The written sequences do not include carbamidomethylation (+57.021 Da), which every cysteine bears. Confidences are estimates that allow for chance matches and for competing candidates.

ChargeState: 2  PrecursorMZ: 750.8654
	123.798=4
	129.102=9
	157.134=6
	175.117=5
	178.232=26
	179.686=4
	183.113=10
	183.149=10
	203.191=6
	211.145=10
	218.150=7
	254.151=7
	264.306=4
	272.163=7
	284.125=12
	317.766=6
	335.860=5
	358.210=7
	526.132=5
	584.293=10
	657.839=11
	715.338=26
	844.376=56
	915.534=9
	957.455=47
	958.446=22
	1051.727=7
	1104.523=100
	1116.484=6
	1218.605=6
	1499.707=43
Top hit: ADPLFLEMHNSAR, near certain
Elemental formula: C65H101N19O20S; Error: -1.9 ppm; Backbone bonds with an ion: 8 of 12; Protein's organism: Trichoplusia ni; Neutral mass: 1499.716 Da
What each peak is: y1 (175.12) | int(PL-CO) (183.15) | int(PL) (211.15) | b3 (284.13) | y5 (584.29) | y11²⁺ (657.84) | y6 (715.34) | y7 (844.38) | y8 (957.46) | y9 (1104.52)

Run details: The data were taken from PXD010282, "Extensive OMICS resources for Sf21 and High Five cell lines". The study covers Spodoptera frugiperda and Trichoplusia ni. The sample: strain: High Five; material: cells; extract: tryptic peptides, high pH reversed-phase prefractionated; method: MaxQuant Andromeda peak list, HCD FTMS. Protein digestion was performed with trypsin. Peaks come from MaxQuant's processed lists, in which most multiply charged fragments are given as 1+.